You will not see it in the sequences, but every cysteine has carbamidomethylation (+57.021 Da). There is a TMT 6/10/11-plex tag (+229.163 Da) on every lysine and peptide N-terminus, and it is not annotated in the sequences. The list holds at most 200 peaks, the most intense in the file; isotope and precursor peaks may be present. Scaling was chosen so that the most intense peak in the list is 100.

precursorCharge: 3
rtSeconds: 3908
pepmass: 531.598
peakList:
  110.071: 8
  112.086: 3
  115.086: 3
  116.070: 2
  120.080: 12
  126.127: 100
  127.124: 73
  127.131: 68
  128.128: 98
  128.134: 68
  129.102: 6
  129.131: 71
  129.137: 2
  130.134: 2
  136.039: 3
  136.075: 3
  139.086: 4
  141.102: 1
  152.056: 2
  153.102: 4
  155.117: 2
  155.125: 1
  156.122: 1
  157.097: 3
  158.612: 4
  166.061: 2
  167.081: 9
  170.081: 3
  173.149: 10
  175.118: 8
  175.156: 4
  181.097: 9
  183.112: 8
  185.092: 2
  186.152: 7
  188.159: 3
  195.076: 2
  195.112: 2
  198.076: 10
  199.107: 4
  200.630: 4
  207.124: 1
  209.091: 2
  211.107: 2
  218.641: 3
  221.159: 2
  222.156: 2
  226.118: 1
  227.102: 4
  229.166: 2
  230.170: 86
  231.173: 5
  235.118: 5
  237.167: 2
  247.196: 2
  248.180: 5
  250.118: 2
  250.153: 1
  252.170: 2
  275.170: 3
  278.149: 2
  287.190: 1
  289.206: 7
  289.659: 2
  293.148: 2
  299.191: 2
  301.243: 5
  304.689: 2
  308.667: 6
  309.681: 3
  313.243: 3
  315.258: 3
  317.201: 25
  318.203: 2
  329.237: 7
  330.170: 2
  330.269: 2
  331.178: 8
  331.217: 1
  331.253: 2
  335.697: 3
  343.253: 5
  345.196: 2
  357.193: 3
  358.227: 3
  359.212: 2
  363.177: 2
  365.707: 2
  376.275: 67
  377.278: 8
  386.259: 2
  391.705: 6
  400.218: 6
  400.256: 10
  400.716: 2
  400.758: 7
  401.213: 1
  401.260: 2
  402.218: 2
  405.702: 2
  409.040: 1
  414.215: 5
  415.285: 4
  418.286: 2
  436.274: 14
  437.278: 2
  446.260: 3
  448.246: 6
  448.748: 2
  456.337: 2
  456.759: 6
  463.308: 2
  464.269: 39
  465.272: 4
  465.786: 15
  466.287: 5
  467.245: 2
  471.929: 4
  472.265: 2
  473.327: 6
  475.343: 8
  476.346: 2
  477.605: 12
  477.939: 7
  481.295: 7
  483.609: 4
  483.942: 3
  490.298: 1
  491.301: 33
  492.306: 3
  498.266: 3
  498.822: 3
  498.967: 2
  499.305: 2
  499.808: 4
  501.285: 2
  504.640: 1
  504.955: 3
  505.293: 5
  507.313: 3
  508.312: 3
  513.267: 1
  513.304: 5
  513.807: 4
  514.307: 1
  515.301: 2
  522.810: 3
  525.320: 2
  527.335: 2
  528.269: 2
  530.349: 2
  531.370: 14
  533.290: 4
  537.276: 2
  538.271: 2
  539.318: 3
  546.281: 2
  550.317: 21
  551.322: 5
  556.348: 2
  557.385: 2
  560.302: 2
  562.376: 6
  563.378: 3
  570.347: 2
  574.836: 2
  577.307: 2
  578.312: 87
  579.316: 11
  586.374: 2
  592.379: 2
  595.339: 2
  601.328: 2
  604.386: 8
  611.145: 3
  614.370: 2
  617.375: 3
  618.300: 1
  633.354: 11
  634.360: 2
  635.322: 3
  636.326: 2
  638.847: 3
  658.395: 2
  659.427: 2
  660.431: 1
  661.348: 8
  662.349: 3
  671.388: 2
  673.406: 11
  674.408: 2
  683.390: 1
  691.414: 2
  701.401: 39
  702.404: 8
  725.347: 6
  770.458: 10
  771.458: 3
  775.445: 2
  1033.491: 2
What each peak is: immonium F at 120.080 | reporter ion at 126.127 | reporter ion at 127.124 | reporter ion at 127.131 | reporter ion at 128.128 | reporter ion at 128.134 | reporter ion at 129.131 | reporter ion at 129.137 | reporter ion at 130.134 | intact tag at 230.170 | intact tag+i at 231.173 | a1 at 289.206 | b1 at 317.201 | b1+i at 318.203 | y1 at 376.275 | y1+i at 377.278 | a2 at 436.274 | a2+i at 437.278 | b2-18 at 446.260 | b2 at 464.269 | b2+i at 465.272 | y2 at 491.301 | y2+i at 492.306 | a3 at 550.317 | a3+i at 551.322 | b3-18 at 560.302 | b3 at 578.312 | b3+i at 579.316 | y3-18 at 586.374 | y3 at 604.386 | b4-64 at 661.348 | b4-64+i at 662.349 | y4-98 at 673.406 | y4-98+i at 674.408 | b4 at 725.347 | y5-98 at 770.458 | y5-98+i at 771.458
Leading candidate: SFNM[+15.9949]PS[+79.9663]LDK
Match probability: 99%
Modifications: oxidation on M4 and phosphorylation on S6
Calculated mass: 1591.7723 Da
Share of listed intensity explained: 62%
Bond coverage: 7 of 8
Residues the ladder does not order: P5-S6

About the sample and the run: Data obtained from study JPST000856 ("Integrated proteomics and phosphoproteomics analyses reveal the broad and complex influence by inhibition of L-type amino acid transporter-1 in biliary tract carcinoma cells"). Source organism: Homo sapiens. Experimental condition: strain: HuCCT1; material: biliary tract cancer cells; extract: IMAC phosphopeptide enrichment. Protease used: trypsin. Mass spectrometer used: Q Exactive.